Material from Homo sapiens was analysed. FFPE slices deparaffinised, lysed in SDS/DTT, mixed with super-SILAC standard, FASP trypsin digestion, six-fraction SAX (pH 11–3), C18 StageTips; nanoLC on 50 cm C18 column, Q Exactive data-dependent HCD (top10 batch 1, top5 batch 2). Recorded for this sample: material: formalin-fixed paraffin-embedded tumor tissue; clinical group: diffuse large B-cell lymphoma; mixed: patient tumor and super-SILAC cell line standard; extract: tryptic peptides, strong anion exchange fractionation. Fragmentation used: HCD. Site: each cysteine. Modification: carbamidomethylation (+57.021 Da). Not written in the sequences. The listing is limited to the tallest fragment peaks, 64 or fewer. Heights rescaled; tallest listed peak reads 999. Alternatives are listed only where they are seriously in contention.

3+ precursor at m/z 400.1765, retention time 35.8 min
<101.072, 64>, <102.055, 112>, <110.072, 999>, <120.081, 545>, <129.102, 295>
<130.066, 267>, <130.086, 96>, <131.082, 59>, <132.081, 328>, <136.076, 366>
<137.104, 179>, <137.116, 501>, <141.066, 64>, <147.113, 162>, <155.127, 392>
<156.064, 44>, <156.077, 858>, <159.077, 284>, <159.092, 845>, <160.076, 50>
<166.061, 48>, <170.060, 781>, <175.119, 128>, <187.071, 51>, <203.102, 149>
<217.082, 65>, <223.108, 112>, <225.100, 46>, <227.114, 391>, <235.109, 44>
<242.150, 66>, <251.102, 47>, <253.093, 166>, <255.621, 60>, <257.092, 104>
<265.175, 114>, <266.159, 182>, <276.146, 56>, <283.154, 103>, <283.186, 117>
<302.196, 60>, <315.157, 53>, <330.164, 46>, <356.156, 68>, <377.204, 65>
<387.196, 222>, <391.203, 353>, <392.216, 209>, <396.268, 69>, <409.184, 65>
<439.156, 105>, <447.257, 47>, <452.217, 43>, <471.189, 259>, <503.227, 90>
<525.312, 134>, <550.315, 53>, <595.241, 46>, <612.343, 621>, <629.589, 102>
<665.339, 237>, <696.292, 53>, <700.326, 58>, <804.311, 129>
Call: TGVHDADFEAH
Confidence: 99%
Modified residues: none
Formula: C51H71N15O19
Calculated mass: 1197.5051 Da
Precursor error: +2.2 ppm
Share of listed intensity explained: 33%
Bond coverage: 8 of 10
Protein's organism: Homo sapiens
Identified fragments:
102.055,imm(E)
110.072,imm(H)
120.081,imm(F)
131.082,a2
141.066,b2-H2O
156.077,y1
159.077,b2
227.114,y2
255.621,b5^2+
356.156,y3
409.184,internal-GVHD
439.156,internal-HDAD
471.189,y8^2+
503.227,y4
696.292,b7
804.311,y7